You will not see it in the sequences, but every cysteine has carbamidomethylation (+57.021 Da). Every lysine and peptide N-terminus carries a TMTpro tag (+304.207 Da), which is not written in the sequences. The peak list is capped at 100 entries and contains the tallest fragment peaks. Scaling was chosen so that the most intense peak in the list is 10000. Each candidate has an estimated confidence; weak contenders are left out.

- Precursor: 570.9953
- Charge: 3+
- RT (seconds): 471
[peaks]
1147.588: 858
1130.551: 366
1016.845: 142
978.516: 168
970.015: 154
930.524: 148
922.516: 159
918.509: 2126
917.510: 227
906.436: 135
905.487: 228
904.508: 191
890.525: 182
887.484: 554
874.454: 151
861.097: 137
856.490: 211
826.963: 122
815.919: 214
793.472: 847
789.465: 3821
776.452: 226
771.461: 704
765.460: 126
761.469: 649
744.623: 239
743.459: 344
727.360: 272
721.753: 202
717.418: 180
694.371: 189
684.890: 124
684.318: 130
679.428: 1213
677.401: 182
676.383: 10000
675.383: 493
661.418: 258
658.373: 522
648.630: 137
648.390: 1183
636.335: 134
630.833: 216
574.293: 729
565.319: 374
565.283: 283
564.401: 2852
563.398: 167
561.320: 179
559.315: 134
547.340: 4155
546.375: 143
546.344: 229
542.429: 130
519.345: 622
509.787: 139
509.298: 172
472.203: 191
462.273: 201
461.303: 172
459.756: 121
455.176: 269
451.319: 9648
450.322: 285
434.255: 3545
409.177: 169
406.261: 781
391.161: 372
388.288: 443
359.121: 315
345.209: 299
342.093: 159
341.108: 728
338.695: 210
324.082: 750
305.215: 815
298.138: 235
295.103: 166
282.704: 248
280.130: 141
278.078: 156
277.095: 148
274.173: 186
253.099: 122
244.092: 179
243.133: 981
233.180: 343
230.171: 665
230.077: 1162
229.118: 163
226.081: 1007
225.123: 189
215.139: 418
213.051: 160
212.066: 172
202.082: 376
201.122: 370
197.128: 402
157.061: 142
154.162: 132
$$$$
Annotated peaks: y1+ 451.319, y2+ 564.401, y2++ 282.704, y3+ 679.428, y4+ 793.472, y5+ 922.516, b1+ 434.255, b2+ 547.340, b3+ 676.383, b4+ 789.465, b5+ 918.509, b7+ 1147.588, y3-H2O+ 661.418, y4-NH3+ 776.452, y5-H2O+ 904.508, y5-NH3+ 905.487, y6-H2O++ 509.298, y6-NH3++ 509.787, b3-H2O+ 658.373, b4-H2O+ 771.461, b7-NH3+ 1130.551, a1+ 406.261, a2+ 519.345, a3+ 648.390, a4+ 761.469, precursor-NH3+++ 565.319, DL-CO internal 201.122, ND-CO internal 202.082, IE-CO internal 215.139, IE-H2O internal 225.123, EN-H2O internal 226.081, DL internal 229.118, ND internal 230.077, IE internal 243.133, EN internal 244.092, END-H2O internal 341.108, END internal 359.121, LEND internal 472.203, cleaved tag 305.215
Peptide: EIELENDLK (0.99)
Molecular formula: C63[13C]14H129N13[15N]4O25; Theoretical neutral mass: 1709.9697 Da; Error: -3.3 ppm; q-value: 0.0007; Protein's organism: Homo sapiens; Measured neutral mass: 1709.964 Da; Order not shown by the fragments: none

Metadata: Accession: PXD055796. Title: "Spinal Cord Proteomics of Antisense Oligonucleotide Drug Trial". The origin of the sample is Homo sapiens. The sample: run type: fraction series; material: spinal cord tissue; extract: high-pH reversed-phase peptide fraction; fraction: 54. Proteolytic enzyme: trypsin. Instrument: Orbitrap Astral; fragmentation: HCD.